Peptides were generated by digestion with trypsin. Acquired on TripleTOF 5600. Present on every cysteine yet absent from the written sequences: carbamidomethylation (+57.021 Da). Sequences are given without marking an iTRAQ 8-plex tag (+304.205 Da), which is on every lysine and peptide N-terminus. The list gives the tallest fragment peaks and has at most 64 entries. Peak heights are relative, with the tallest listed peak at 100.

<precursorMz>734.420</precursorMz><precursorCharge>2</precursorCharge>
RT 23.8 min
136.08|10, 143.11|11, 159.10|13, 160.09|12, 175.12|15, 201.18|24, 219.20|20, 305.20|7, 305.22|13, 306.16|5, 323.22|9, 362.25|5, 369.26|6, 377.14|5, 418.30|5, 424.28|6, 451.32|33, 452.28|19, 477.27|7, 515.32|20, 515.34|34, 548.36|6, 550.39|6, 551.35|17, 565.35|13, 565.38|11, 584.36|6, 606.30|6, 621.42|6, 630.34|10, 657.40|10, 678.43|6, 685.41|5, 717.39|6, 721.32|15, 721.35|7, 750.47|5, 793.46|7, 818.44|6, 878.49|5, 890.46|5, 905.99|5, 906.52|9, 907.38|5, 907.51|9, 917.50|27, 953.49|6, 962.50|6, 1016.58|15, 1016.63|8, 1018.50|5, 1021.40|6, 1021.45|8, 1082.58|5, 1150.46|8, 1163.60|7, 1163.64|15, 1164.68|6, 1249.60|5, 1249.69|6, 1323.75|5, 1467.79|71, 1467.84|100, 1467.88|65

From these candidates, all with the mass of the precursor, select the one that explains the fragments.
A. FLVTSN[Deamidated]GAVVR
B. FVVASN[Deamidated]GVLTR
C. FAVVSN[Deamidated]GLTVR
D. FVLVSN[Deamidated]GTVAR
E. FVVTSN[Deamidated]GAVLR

Best fit: E
The b and y ion matches total 2 for A, 5 for B, 2 for C, 4 for D and 7 for E.

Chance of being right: 98%
Interpreted peaks: 305.22 -> cleaved tag, 424.28 -> a1, 452.28 -> b1, 515.34 -> y5, 551.35 -> b2, 717.39 -> y7, 818.44 -> y8, 917.50 -> y9, 1016.58 -> y10, 1163.64 -> b9-NH3